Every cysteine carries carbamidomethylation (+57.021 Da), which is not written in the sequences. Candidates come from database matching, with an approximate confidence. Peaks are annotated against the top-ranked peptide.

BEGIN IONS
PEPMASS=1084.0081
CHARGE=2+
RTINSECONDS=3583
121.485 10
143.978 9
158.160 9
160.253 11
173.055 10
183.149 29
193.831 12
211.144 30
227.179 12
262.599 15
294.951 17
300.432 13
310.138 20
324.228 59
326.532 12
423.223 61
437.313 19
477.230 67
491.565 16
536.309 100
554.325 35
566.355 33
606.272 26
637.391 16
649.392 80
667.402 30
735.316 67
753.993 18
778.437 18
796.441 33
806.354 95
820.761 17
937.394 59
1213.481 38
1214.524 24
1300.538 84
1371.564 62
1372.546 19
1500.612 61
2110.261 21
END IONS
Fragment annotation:
m/z 477.230: y4
m/z 606.272: y5 +E
m/z 735.316: y6 +E
m/z 806.354: y7 +A
m/z 937.394: y8 +M
m/z 1300.538: y11 +SEF
m/z 1371.564: y12 +A
m/z 1500.612: y13 +E
m/z 554.325: b5
m/z 667.402: b6 +L
m/z 796.441: b7 +E
m/z 310.138: b3-H2O
m/z 423.223: b4-H2O
m/z 536.309: b5-H2O
m/z 649.392: b6-H2O
m/z 778.437: b7-H2O
m/z 183.149: internal PL-CO
m/z 211.144: internal PL
m/z 324.228: internal PLL
m/z 437.313: internal PLLL
m/z 566.355: internal PLLLE
m/z 637.391: internal PLLLEA
Proposed sequence: ETPLLLEASEFMAEESNEK (prob. 99%)
PTMs: none
Elemental formula: C93H147N21O36S
Explained intensity: 79%
Precursor neutral mass: 2166.002 Da

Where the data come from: The analysed material came from Homo sapiens. Fragmented by HCD.